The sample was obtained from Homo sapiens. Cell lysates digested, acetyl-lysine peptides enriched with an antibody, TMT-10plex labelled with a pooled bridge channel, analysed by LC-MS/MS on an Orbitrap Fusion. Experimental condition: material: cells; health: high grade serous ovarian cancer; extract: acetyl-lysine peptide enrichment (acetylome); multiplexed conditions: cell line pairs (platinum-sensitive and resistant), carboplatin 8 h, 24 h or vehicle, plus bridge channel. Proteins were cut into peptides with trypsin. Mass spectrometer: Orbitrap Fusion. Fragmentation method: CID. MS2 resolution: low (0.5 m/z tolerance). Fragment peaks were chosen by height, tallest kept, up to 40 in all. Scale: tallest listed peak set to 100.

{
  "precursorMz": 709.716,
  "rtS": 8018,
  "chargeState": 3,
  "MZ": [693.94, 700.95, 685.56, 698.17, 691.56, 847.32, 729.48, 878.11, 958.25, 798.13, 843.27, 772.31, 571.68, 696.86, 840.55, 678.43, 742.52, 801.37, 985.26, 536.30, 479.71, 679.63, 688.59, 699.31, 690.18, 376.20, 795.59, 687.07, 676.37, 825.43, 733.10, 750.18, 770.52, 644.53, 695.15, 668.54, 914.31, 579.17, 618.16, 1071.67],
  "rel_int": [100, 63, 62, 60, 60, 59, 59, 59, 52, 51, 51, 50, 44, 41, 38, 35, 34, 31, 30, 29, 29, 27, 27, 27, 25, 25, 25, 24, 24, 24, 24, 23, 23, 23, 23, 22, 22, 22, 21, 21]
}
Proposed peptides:
  (tmt)-TSLIQWLAAATGNHC(cam)VR (99%)
Theoretical neutral mass: 2126.1258 Da
Share of listed intensity explained: 29%
Cleavages seen: 8 of 16
Organism: Homo sapiens
Neutral mass: 2126.126 Da
Order taken from the database: T1-I4, T11-H14, C15-R17
Peak annotations: 479.71 = b6^2, 536.30 = b7^2, 571.68 = b8^2, 644.53 = b4, 678.43 = y12^2, 742.52 = y13^2, 772.31 = b5, 843.27 = y7, 847.32 = b14^2, 914.31 = y8, 985.26 = y9, 1071.67 = b7